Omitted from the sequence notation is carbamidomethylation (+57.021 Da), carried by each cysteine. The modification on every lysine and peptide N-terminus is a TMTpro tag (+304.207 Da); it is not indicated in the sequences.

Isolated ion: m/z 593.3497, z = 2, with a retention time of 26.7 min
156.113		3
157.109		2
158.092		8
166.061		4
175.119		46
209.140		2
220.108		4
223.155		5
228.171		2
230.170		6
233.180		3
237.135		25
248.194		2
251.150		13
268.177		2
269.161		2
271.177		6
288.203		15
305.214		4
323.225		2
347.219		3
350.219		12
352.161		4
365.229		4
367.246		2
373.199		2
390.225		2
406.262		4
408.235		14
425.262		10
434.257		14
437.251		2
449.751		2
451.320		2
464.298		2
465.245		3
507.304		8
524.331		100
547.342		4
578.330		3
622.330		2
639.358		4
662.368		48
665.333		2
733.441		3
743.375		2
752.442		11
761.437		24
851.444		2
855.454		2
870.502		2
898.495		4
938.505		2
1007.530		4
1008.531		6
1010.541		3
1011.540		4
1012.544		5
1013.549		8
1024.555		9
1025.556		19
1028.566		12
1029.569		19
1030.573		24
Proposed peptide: ELDVHLR
Estimated confidence: near certain
Modifications: only the fixed ones | Elemental formula: C46[13C]7H89N13[15N]2O15 | Precursor error: +0.9 ppm | Taxon: Rattus norvegicus | Neutral mass: 1184.685 Da
Fragment annotation:
- y1-H2O, 157.109
- y1-NH3, 158.092
- y1, 175.119
- internal-VH-CO, 209.140
- internal-HL-CO, 223.155
- internal-VH, 237.135
- internal-HL, 251.150
- y2-NH3, 271.177
- y2, 288.203
- tag ion, 305.214
- internal-VHL, 350.219
- internal-DVH, 352.161
- a1, 406.262
- y3-NH3, 408.235
- y3, 425.262
- b1, 434.257
- b5++, 449.751
- internal-LDVH, 465.245
- y4-NH3, 507.304
- y4, 524.331
- b2, 547.342
- y5-NH3, 622.330
- y5, 639.358
- b3, 662.368
- a4, 733.441
- y6, 752.442
- b4, 761.437
- a5, 870.502
- b5, 898.495

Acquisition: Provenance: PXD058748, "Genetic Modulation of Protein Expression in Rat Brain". Organism(s): Rattus norvegicus. The sample: material: whole brain. Proteolytic enzyme: trypsin. MS instrument: Orbitrap Fusion | fragmentation: HCD.